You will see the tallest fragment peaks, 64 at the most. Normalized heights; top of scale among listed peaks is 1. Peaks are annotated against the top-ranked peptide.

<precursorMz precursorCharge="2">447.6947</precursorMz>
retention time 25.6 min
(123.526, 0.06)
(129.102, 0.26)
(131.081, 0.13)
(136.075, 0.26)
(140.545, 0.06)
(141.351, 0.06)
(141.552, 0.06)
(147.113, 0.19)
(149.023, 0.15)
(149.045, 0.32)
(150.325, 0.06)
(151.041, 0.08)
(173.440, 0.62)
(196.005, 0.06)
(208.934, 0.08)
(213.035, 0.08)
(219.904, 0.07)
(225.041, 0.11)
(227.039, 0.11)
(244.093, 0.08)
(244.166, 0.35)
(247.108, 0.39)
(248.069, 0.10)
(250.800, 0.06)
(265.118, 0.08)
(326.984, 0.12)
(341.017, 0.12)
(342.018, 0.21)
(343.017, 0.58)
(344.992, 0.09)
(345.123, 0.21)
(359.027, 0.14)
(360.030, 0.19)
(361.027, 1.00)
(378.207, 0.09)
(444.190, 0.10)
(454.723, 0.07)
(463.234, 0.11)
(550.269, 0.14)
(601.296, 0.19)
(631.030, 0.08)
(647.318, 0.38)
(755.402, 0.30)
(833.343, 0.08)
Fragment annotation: 147.113 y1, 463.234 y4, 550.269 y5, 647.318 y6, 248.069 b2, 345.123 b3, 129.102 y1-H2O
Candidates:
1) SC[+57.0215]PSC[+57.0215]VGK, probability 0.90
Mods: carbamidomethylation on C2 and carbamidomethylation on C5
Chemical formula: C34H59N11O13S2
Calculated mass: 893.3735 Da
Precursor mass error: +1.5 ppm
Matched intensity: 17%
Bond coverage: 4 of 7
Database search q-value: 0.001
From protein: Ly6/PLAUR domain-containing protein 4 (Lypd4, Q8BVP6)
Observed mass: 893.375 Da
Order taken from the database: S1-C2, C5-G7

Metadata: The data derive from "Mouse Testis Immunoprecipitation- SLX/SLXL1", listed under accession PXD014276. Organism(s): Mus musculus. Sample conditions: material: testis lysate; treatment: SLX/SLXL1 antibody immunoprecipitation. Proteolysis was carried out with trypsin. Tandem mass spectra were obtained by HCD.